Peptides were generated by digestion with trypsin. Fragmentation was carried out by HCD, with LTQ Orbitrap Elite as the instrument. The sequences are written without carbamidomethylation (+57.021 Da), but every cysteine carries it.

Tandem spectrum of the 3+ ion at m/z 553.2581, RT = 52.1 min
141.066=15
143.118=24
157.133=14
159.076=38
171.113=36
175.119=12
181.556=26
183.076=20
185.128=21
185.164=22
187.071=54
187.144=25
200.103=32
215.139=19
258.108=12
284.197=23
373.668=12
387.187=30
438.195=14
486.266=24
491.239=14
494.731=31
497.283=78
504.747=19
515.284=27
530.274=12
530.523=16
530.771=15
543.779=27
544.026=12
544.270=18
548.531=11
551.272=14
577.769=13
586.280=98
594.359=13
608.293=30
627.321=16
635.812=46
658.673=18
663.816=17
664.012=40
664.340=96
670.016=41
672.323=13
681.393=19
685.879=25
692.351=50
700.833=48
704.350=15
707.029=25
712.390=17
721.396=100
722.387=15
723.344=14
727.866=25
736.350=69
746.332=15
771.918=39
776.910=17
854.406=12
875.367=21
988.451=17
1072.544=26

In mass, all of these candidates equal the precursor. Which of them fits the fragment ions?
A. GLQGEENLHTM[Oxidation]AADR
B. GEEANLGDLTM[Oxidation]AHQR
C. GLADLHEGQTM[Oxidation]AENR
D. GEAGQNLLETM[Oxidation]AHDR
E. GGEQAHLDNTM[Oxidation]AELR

Candidate D: GEAGQNLLETM[Oxidation]AHDR.

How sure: 0.99
Interpreted peaks: 159.076 is a2; 175.119 is y1; 187.071 is b2; 258.108 is b3; 373.668 is y6++; 491.239 is y13+++; 494.731 is y8++; 551.272 is y9++; 608.293 is y10++; 663.816 is y11-NH3++; 672.323 is y11++; 700.833 is y12++; 704.350 is y13-CH4SO++; 736.350 is y13++; 746.332 is y6; 875.367 is y7; 988.451 is y8